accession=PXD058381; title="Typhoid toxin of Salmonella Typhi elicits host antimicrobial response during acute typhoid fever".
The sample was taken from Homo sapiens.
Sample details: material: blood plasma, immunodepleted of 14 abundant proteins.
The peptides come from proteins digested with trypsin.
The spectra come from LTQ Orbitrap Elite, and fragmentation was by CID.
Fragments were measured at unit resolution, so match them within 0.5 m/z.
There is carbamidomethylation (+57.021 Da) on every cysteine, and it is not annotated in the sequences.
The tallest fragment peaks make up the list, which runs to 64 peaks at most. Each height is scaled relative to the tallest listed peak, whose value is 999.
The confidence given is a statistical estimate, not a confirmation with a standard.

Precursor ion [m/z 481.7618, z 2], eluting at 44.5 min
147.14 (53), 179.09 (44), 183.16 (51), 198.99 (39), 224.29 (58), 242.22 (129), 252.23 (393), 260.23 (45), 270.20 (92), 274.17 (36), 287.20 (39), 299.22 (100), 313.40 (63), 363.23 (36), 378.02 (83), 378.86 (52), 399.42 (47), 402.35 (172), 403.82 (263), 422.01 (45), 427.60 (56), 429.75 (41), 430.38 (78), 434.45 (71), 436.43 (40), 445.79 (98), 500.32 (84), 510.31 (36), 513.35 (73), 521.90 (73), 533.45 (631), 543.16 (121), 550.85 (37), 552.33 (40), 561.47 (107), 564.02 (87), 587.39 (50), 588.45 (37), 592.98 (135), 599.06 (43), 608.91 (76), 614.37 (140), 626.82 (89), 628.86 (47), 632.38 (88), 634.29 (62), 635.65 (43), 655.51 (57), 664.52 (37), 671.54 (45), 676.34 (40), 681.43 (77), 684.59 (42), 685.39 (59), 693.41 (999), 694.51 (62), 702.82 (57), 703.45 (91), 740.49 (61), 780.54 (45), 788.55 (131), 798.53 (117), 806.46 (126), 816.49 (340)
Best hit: (fo)-KLCMAALK (85%)
PTMs: formylation on the N-terminus; Elemental formula: C41H75N11O11S2; Backbone bonds with an ion: 7 of 7; Observed mass: 961.509 Da; Order not shown by the fragments: none
Labelled peaks: 147.14 y1 | 242.22 a2 or y2-18 | 252.23 b2-18 | 260.23 y2 | 270.20 b2 | 313.40 y3-18 | 402.35 y4 | 403.82 y7(2+) | 430.38 b3 | 533.45 y5 | 561.47 b4 | 614.37 b5-18 | 632.38 b5 | 685.39 b6-18 | 693.41 y6 | 694.51 y6 M+1 | 703.45 b6 | 798.53 b7-18 | 806.46 y7 | 816.49 b7